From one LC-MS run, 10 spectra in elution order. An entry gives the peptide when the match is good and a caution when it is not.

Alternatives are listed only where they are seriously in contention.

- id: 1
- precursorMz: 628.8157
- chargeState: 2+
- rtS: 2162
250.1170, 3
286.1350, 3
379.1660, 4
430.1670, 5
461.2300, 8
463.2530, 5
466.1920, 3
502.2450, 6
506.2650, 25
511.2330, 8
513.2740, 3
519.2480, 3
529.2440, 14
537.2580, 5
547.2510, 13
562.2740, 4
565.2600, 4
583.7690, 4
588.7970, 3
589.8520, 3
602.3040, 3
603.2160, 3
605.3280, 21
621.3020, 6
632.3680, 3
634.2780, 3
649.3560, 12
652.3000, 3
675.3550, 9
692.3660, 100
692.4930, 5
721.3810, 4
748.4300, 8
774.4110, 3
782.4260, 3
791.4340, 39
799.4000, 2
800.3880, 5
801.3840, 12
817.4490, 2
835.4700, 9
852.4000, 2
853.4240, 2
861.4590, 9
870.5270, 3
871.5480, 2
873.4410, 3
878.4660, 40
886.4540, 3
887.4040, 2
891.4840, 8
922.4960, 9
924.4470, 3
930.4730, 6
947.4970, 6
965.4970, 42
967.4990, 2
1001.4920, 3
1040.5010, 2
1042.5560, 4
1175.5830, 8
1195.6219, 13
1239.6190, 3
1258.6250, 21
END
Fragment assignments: 506.2650 [y4], 692.3660 [y6 +SV], 791.4340 [y7 +V], 878.4660 [y8 +S], 965.4970 [y9 +S], 466.1920 [b5], 565.2600 [b6 +V], 774.4110 [y7-NH3], 547.2510 [b6-H2O], 634.2780 [b7-H2O]
Ranked matches:
1. SGFSSVSVSR[+0.9840]SR - high
2. SGFSSVSVSRSR[+0.9840] - very low
Localization is not certain.
Bond coverage: 5 of 11; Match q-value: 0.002; Residues whose order the peaks leave open: S1-F3, S7-V8, S9-R12

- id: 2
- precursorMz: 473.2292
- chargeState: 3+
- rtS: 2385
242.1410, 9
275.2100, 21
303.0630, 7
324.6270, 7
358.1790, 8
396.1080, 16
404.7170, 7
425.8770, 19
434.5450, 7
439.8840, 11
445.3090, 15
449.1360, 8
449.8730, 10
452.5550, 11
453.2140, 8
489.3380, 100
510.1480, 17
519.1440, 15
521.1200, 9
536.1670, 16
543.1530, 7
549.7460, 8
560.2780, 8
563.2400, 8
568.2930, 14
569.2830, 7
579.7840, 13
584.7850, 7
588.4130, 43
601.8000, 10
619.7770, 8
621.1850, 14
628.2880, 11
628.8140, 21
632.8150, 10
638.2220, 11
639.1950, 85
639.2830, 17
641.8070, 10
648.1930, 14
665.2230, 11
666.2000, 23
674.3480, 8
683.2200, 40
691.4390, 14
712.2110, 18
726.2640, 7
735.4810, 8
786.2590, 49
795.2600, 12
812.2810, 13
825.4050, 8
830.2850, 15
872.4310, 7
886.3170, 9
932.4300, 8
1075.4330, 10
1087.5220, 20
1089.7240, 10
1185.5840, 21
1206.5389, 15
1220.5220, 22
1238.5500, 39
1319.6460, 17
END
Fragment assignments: 275.2100 [y2 +KK], 489.3380 [y4 +TI], 588.4130 [y5 +V], 735.4810 [y6 +F], 601.8000 [y10^2], 683.2200 [b6], 830.2850 [b7 +F], 1185.5840 [y10-NH3], 536.1670 [b5-H2O], 665.2230 [b6-H2O], 666.2000 [b6-NH3], 812.2810 [b7-H2O]
Ranked matches:
1. TNAENEFVTIKK with an aluminium ion in place of three protons (+23.958 Da); the site is not settled - very low

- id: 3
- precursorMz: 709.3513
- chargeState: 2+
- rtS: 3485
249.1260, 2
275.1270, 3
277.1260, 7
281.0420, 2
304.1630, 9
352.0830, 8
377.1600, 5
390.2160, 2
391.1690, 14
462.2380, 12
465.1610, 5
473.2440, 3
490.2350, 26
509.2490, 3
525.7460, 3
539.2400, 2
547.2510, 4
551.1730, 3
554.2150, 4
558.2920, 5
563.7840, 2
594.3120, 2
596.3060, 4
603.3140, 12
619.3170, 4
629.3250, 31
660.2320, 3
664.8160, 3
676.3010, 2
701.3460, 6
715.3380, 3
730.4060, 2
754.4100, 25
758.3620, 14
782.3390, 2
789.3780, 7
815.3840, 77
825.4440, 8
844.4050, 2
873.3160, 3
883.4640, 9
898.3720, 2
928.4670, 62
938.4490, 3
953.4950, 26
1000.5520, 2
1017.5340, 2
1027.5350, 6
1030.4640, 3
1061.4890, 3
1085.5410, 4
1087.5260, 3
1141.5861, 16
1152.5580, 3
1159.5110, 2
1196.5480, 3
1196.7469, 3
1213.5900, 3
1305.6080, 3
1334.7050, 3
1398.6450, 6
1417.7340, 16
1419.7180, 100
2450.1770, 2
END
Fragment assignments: 304.1630 [y2 +ER], 629.3250 [y5 +PID], 758.3620 [y6 +E], 815.3840 [y7 +G], 928.4670 [y8 +I], 1027.5350 [y9 +V], 1141.5861 [y10 +N], 277.1260 [b2 +IM[+31.9898]], 391.1690 [b3 +N], 490.2350 [b4 +V], 603.3140 [b5 +I], 789.3780 [b7 +GE], 249.1260 [a2], 462.2380 [a4]
Ranked matches:
1. IM[+31.9898]NVIGEPIDER - high
Bond coverage: 7 of 11; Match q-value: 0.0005; Residues whose order the peaks leave open: I1-M2, P8-D10, E11-R12

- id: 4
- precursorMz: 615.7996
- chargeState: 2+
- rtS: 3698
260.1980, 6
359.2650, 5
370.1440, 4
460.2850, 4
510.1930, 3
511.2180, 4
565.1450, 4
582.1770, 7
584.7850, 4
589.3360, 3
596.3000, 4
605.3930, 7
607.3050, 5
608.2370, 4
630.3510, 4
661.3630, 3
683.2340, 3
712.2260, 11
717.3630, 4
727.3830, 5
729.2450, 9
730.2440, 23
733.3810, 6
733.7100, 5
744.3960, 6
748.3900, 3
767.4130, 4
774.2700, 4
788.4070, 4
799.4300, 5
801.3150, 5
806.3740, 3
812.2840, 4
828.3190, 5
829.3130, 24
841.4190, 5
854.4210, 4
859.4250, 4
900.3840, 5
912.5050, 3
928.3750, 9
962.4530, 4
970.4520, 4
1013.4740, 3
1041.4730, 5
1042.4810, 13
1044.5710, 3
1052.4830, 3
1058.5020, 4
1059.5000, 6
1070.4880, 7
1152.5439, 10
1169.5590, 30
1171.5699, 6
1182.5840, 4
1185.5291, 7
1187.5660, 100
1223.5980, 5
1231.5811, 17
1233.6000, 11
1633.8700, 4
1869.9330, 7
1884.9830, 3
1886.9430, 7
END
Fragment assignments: 260.1980 [y2 +LK], 359.2650 [y3 +V], 605.3930 [y5 +FV], 744.3960 [y6 +D[+23.9581]], 1058.5020 [y9 +AEN], 841.4190 [y7-NH3], 970.4520 [y8-NH3], 1041.4730 [y9-NH3]
Ranked matches:
1. TAAENDFVVLK + an aluminium ion in place of three protons (+23.958 Da) (site open) - low

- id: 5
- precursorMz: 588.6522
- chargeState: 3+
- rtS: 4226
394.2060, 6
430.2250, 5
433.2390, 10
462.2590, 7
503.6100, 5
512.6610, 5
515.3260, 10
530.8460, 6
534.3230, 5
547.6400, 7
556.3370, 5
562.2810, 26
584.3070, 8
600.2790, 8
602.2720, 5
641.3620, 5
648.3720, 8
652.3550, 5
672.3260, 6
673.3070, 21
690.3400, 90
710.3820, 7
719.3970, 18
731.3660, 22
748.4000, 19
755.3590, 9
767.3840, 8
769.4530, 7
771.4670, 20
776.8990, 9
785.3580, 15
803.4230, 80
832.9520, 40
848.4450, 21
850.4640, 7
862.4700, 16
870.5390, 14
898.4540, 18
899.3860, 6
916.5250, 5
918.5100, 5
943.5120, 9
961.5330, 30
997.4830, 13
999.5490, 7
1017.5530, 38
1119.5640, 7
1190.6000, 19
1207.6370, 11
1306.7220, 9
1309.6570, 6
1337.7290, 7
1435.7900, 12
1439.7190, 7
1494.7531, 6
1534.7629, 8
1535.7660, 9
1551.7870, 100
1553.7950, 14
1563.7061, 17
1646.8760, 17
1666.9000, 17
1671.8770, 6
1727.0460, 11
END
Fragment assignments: 433.2390 [y4], 562.2810 [y5 +E], 690.3400 [y6 +Q], 803.4230 [y7 +L], 1017.5530 [y9 +TL], 1207.6370 [y10 +W[+3.9949]], 1551.7870 [y13 +DTK], 848.4450 [b7], 961.5330 [b8 +L], 672.3260 [y6-H2O], 673.3070 [y6-NH3], 999.5490 [y9-H2O], 1190.6000 [y10-NH3], 710.3820 [y12-NH3^2], 1534.7629 [y13-NH3], 1646.8760 [y14-H2O], 1535.7660 [y13-NH3 isotope]
Ranked matches:
1. VLDTKW[+3.9949]TLLQEQGTK - high
Bond coverage: 8 of 14; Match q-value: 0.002; Residues whose order the peaks leave open: V1-L2, D3-K5, Q12-K15

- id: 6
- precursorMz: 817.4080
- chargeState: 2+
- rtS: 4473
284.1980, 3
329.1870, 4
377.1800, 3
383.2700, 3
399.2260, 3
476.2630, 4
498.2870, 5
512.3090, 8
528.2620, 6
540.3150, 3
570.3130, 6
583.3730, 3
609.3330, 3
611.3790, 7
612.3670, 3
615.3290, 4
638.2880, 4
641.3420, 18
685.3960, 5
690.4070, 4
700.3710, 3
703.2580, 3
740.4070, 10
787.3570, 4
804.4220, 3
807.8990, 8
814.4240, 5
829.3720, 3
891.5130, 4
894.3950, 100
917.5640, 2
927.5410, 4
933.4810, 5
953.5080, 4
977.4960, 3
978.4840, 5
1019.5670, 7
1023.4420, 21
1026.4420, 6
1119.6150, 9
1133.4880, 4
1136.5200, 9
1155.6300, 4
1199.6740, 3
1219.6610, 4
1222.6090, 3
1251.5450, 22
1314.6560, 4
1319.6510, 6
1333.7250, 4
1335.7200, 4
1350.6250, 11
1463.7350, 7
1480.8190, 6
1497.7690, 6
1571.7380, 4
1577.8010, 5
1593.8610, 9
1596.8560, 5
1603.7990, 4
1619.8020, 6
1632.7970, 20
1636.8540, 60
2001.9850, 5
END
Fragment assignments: 894.3950 [y8], 1023.4420 [y9 +E], 1136.5200 [y10 +L], 1251.5450 [y11 +D], 1350.6250 [y12 +V], 284.1980 [b3 +AVL], 383.2700 [b4 +V], 498.2870 [b5 +D], 611.3790 [b6 +L], 740.4070 [b7 +E]
Ranked matches:
1. AVLVDLEP[+15.9949]GTM[+15.9949]DSVR - very low

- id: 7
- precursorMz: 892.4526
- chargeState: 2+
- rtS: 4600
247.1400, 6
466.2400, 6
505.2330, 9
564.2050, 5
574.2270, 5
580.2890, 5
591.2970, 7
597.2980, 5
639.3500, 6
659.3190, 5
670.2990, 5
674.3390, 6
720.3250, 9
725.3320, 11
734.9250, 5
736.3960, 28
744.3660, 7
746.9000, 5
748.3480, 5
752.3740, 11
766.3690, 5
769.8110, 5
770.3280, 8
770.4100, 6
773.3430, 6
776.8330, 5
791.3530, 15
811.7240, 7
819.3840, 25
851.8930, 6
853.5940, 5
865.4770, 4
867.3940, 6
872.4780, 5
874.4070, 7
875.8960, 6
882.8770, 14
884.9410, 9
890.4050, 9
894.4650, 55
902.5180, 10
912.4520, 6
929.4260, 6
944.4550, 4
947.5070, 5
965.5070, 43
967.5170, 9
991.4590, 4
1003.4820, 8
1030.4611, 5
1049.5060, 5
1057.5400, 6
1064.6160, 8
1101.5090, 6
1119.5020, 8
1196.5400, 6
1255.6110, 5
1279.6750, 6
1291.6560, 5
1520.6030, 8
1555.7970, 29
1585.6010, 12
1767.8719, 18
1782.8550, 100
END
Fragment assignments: 639.3500 [y5], 736.3960 [y6 +P], 894.4650 [y8 +GT], 965.5070 [y9 +A], 1279.6750 [y12 +SQV], 247.1400 [b2 +VF], 505.2330 [b4 +EE], 720.3250 [b6 +SQ], 819.3840 [b7 +V], 890.4050 [b8 +A], 947.5070 [y9-H2O], 929.4260 [b9-H2O], 1030.4611 [b10-H2O]
Ranked matches:
1. VFEESQVAGTPM[+15.9949]FVVK - high
Bond coverage: 7 of 15; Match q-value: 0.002; Residues whose order the peaks leave open: V1-F2, S5-Q6, G9-T10, M12-K16

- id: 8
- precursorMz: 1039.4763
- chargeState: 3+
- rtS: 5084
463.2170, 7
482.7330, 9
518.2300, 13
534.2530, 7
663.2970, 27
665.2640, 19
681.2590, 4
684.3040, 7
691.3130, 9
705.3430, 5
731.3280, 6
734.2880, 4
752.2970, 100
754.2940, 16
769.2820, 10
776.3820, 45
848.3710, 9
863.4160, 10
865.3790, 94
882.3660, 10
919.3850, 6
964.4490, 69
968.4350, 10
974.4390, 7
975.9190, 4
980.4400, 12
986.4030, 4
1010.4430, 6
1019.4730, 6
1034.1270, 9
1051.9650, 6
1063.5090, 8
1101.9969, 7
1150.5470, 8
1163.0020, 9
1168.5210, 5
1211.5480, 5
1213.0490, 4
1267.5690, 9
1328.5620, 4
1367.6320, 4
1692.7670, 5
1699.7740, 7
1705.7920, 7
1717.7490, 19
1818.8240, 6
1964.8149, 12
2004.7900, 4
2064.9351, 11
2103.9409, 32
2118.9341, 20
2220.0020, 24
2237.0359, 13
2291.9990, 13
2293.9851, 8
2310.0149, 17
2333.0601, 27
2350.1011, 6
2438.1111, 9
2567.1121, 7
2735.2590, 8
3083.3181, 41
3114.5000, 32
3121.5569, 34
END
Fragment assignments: no assignments
Ranked matches: unknown

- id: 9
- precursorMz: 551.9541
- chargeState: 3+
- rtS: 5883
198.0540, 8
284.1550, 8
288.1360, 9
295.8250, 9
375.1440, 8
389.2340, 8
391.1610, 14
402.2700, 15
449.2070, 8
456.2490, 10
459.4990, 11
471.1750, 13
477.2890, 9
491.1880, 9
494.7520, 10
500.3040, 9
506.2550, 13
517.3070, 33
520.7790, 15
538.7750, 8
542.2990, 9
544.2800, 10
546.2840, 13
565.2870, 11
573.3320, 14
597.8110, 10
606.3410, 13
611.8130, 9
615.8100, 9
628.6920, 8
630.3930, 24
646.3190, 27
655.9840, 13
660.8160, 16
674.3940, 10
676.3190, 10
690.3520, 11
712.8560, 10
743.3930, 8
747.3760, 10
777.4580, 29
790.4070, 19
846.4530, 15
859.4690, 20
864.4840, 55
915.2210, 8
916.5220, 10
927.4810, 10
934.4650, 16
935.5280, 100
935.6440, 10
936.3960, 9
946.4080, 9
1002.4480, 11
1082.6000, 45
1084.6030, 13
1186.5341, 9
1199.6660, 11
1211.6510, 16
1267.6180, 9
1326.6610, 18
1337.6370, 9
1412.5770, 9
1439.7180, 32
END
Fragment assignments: 517.3070 [y4], 630.3930 [y5 +I], 777.4580 [y6 +F], 389.2340 [y6^2], 864.4840 [y7 +S], 935.5280 [y8 +A], 1082.6000 [y9 +F], 1439.7180 [y12 +N[+0.9840]NQ], 546.2840 [precursor-NH3^3]
Ranked matches:
1. TLN[+0.9840]NQFASFIDKVR - low
2. TLNN[+0.9840]QFASFIDKVR - very low
3. TLNNQ[+0.9840]FASFIDKVR - very low
Localization is not certain.

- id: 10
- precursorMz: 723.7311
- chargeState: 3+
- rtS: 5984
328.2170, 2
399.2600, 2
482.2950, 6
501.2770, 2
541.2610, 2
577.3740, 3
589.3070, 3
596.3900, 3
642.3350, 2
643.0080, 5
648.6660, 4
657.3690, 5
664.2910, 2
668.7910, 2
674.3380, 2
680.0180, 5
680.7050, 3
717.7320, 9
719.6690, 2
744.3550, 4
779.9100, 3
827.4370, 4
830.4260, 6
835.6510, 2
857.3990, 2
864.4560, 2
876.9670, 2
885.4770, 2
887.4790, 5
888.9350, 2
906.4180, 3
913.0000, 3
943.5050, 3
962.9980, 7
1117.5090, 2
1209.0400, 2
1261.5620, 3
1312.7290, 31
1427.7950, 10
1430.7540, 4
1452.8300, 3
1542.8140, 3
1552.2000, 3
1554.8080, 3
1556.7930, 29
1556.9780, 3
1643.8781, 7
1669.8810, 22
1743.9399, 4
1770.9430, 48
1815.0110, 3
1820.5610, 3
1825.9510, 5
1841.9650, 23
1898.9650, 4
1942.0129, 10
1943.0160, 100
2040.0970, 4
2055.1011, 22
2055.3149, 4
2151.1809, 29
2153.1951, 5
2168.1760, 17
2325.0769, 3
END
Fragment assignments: 830.4260 [y7], 943.5050 [y8 +I], 1312.7290 [y11 +NRV], 1556.7930 [y13 +EN[+0.9840]], 1669.8810 [y14 +I], 1770.9430 [y15 +T], 1841.9650 [y16 +A], 1943.0160 [y17 +T], 328.2170 [b3 +ILT], 399.2600 [b4 +A], 1452.8300 [b13], 876.9670 [y15-H2O^2], 962.9980 [y17-H2O^2], 482.2950 [b5-H2O], 717.7320 [precursor-H2O^3]
Ranked matches:
1. ILTATIEN[+0.9840]NRVILEIDNAR - low
2. ILTATIENN[+0.9840]RVILEIDNAR - low
Localization is not certain.

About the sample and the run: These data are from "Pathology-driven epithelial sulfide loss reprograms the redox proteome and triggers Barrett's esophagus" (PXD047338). organism=Homo sapiens. Sample details: material: esophageal biopsy. Digestion enzyme: trypsin. Mass spectrometer used: timsTOF Pro 2.